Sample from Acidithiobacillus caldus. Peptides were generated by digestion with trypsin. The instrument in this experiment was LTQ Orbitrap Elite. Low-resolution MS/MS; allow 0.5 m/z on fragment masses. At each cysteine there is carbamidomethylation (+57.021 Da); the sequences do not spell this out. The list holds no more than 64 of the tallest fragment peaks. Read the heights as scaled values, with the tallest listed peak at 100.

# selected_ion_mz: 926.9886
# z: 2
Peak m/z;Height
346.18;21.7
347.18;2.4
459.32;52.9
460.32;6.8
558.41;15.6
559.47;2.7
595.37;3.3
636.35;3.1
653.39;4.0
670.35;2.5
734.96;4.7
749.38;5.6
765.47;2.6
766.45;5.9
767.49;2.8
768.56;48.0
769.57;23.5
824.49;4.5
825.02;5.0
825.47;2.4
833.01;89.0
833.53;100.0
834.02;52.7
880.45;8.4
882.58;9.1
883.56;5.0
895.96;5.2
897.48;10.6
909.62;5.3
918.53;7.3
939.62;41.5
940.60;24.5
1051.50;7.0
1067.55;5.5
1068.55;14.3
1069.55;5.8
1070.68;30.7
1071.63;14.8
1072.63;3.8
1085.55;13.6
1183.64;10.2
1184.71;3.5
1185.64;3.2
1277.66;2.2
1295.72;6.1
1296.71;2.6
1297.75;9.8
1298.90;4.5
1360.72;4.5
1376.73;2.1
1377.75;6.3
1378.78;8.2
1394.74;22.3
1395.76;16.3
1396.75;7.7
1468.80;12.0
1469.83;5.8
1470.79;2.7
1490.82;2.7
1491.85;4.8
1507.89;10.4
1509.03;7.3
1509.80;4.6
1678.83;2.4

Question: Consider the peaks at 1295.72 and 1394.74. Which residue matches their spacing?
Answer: Gap: 99.02 | Match: valine (V) | Residue mass: 99.07

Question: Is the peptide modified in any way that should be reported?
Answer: Modifications to report: none.

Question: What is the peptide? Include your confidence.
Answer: TSPVGNNLMGNPLVIGNR
Estimated probability: 0.99

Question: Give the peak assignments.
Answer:
m/z 346.18: y3
m/z 459.32: y4
m/z 558.41: y5
m/z 768.56: y7
m/z 882.58: y8
m/z 939.62: y9
m/z 1070.68: y10
m/z 1183.64: y11
m/z 1297.75: y12
m/z 1468.80: y14
m/z 734.96: y14++
m/z 833.01: y16++
m/z 670.35: b7
m/z 1085.55: b11
m/z 1295.72: b13
m/z 1394.74: b14
m/z 1507.89: b15
m/z 1678.83: b17
m/z 653.39: b7-NH3
m/z 765.47: b8-H2O
m/z 766.45: b8-NH3
m/z 897.48: b9-NH3
m/z 1067.55: b11-H2O
m/z 1068.55: b11-NH3
m/z 1277.66: b13-H2O
m/z 1376.73: b14-H2O
m/z 1377.75: b14-NH3
m/z 1490.82: b15-NH3
m/z 460.32: y4 isotope
m/z 559.47: y5 isotope
m/z 767.49: b8-NH3 isotope
m/z 769.57: y7 isotope
m/z 883.56: y8 isotope
m/z 940.60: y9 isotope
m/z 1069.55: b11-NH3 isotope
m/z 1071.63: y10 isotope
m/z 1184.71: y11 isotope
m/z 1296.71: b13 isotope
m/z 1298.90: y12 isotope
m/z 1395.76: b14 isotope
m/z 1469.83: y14 isotope
m/z 1509.03: b15 isotope

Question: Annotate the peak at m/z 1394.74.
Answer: The ion b14 gives the peak at m/z 1394.74; it corresponds to the first 14 residues (TSPVGNNLMGNPLV), charge 1+.

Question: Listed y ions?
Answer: y3, y4, y5, y7, y8, y9, y10, y11, y12, y14 and y16.

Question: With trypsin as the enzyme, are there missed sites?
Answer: Zero.

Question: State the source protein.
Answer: TetH (tetH, A4ZV25), residues 176 to 193.